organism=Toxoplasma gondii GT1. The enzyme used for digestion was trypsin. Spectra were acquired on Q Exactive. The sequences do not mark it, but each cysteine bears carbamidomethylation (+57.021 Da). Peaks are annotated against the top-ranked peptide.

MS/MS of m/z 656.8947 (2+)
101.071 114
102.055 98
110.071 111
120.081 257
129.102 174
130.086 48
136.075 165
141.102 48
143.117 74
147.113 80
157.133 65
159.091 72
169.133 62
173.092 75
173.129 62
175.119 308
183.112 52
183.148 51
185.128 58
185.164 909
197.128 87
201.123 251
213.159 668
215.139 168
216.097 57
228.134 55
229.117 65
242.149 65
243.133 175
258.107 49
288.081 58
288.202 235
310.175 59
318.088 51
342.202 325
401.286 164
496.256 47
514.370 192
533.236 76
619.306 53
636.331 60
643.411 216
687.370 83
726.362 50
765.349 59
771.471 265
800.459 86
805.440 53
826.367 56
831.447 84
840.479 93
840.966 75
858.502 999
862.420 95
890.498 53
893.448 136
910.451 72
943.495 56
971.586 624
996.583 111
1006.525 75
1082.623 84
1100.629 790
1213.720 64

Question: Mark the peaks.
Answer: y1 at 175.119; y2 at 288.202; y3 at 401.286; y4 at 514.370; y5 at 643.411; y6 at 771.471; y7 at 858.502; y8 at 971.586; y9 at 1100.629; y10 at 1213.720; b2 at 213.159; b3 at 342.202; y9-H2O at 1082.623; a2 at 185.164; LS-CO internal at 173.129; LS-H2O internal at 183.112; LS internal at 201.123; LE-CO internal at 215.139; SQ internal at 216.097; LE internal at 243.133; QE internal at 258.107; immonium Q at 101.071; immonium E at 102.055

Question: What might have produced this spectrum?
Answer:
* VLELSQEILIR 99%

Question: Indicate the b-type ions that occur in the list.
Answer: b2 and b3.

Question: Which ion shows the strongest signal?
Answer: m/z 858.502 is assigned as y7, that is, the last 7 residues (SQEILIR), charge 1+.